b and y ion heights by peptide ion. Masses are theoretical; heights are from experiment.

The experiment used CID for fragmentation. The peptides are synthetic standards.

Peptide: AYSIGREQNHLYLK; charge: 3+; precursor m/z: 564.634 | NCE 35
729.397 (100%) "y12++", 629.339 (15%) "y10++", 685.881 (13%) "y11++", 773.394 (9%) "b13++",
235.108 (5%) "b2", 716.852 (5%) "b12++", 810.928 (5%) "y13++", 322.140 (2%) "b3",
536.344 (2%) "y4", 635.320 (2%) "b11++", 423.260 (1%) "y3", 578.778 (1%) "b10++"

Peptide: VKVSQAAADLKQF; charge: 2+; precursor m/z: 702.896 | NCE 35
620.356 (100%) "b12++", 1111.647 (87%) "b11", 870.468 (77%) "b9", 983.552 (47%) "b10",
535.324 (40%) "y4", 684.404 (32%) "b7", 1177.621 (32%) "y11", 1078.553 (28%) "y10",
755.441 (21%) "b8", 863.462 (21%) "y8", 792.425 (20%) "y7", 294.145 (19%) "y2",
613.367 (18%) "b6", 422.240 (17%) "y3", 650.351 (17%) "y5", 556.327 (16%) "b11++",
721.388 (15%) "y6", 653.362 (11%) "y12++", 542.330 (10%) "b5", 327.239 (9%) "b3",
228.171 (8%) "b2", 435.738 (6%) "b9++", 991.521 (5%) "y9", 342.706 (4%) "b7++",
414.271 (4%) "b4", 492.280 (3%) "b10++", 589.314 (3%) "y11++", 496.264 (2%) "y9++",
539.780 (2%) "y10++", 396.716 (1%) "y7++", 432.235 (1%) "y8++"

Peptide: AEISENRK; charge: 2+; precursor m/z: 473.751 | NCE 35
373.711 (100%) "y6++", 633.331 (57%) "y5", 201.087 (28%) "b2", 746.416 (26%) "y6",
417.257 (18%) "y3", 438.233 (14%) "y7++", 546.299 (13%) "y4", 317.169 (9%) "y5++",
314.171 (5%) "b3", 401.203 (5%) "b4", 800.390 (5%) "b7", 147.113 (3%) "y1",
530.246 (3%) "b5", 303.214 (2%) "y2", 400.698 (2%) "b7++", 644.289 (2%) "b6"

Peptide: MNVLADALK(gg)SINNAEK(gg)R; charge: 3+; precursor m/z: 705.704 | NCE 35
829.434 (100%) "y13++", 885.977 (61%) "y14++", 793.916 (35%) "y12++", 935.511 (35%) "y15++",
992.532 (26%) "y16++", 345.159 (21%) "b3", 246.091 (16%) "b2", 644.307 (14%) "b6",
845.422 (14%) "y6", 736.402 (13%) "y11++", 523.273 (10%) "y8++", 417.257 (7%) "y2",
546.299 (6%) "y3", 458.243 (5%) "b4", 617.337 (5%) "y4", 731.379 (5%) "y5",
1045.538 (5%) "y8", 529.280 (4%) "b5", 828.428 (4%) "b8", 423.215 (3%) "y6++",
785.406 (3%) "b14++", 1070.566 (3%) "b9", 479.757 (2%) "y7++", 635.845 (2%) "b11++",
692.866 (2%) "b12++", 958.506 (2%) "y7", 749.888 (1%) "b13++", 849.928 (1%) "b15++",
970.997 (1%) "b16++"

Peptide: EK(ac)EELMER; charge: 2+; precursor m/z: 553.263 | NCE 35
435.202 (100%) "y3", 806.371 (78%) "y6", 304.162 (65%) "y2", 548.286 (51%) "y4",
677.329 (51%) "y5", 175.119 (12%) "y1", 300.155 (5%) "b2", 429.198 (3%) "b3",
671.325 (3%) "b5", 802.365 (3%) "b6", 488.742 (2%) "y7++", 931.408 (2%) "b7"

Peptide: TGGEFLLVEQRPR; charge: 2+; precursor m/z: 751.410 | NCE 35
643.864 (100%) "y10++", 556.331 (95%) "y4", 579.343 (76%) "y9++", 1230.648 (30%) "b11",
700.886 (27%) "y12++", 685.374 (25%) "y5", 672.375 (20%) "y11++", 784.442 (20%) "y6",
272.172 (18%) "y2", 897.526 (16%) "y7", 946.488 (16%) "b9", 605.293 (15%) "b6",
718.377 (13%) "b7", 817.445 (13%) "b8", 492.209 (10%) "b5", 505.809 (9%) "y8++",
345.140 (8%) "b4", 1010.611 (7%) "y8", 1286.722 (7%) "y10", 428.273 (6%) "y3",
449.267 (6%) "y7++", 1074.547 (4%) "b10", 1157.679 (4%) "y9", 1327.700 (4%) "b12",
392.725 (2%) "y6++", 664.354 (2%) "b12++", 216.098 (1%) "b3"

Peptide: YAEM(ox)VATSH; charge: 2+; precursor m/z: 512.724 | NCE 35
790.340 (100%) "y7", 415.194 (72%) "y4", 344.156 (53%) "y3", 661.297 (51%) "y6",
395.674 (46%) "y7++", 235.108 (44%) "b2", 681.291 (34%) "b6", 610.254 (30%) "b5",
861.377 (23%) "y8", 243.109 (16%) "y2", 364.150 (15%) "b3", 156.077 (13%) "y1",
431.192 (11%) "y8++", 869.371 (7%) "b8", 208.100 (4%) "y4++", 782.339 (4%) "b7",
331.152 (2%) "y6++"

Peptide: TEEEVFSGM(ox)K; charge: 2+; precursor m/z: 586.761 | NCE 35
942.424 (100%) "y8", 438.202 (36%) "y4", 684.339 (33%) "y6", 231.098 (31%) "b2",
813.381 (31%) "y7", 489.183 (21%) "b4", 471.715 (18%) "y8++", 735.320 (15%) "b6",
351.170 (14%) "y3", 360.140 (14%) "b3", 1026.408 (7%) "b9", 822.352 (5%) "b7",
342.673 (4%) "y6++", 536.237 (4%) "y9++", 294.148 (3%) "y2", 879.373 (2%) "b8"

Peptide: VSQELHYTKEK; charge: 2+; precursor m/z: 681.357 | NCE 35
631.822 (100%) "y10++", 805.420 (83%) "y6", 668.361 (52%) "y5", 918.504 (47%) "y7",
608.304 (44%) "b10++", 588.306 (32%) "y9++", 1047.547 (32%) "y8", 857.415 (31%) "b7",
505.298 (29%) "y4", 1086.558 (27%) "b9", 694.352 (25%) "b6", 958.463 (21%) "b8",
444.209 (13%) "b4", 1215.600 (13%) "b10", 404.250 (12%) "y3", 276.155 (11%) "y2",
557.293 (9%) "b5", 1175.605 (5%) "y9", 524.277 (4%) "y8++", 543.783 (4%) "b9++",
315.166 (3%) "b3", 459.756 (3%) "y7++", 1262.638 (3%) "y10"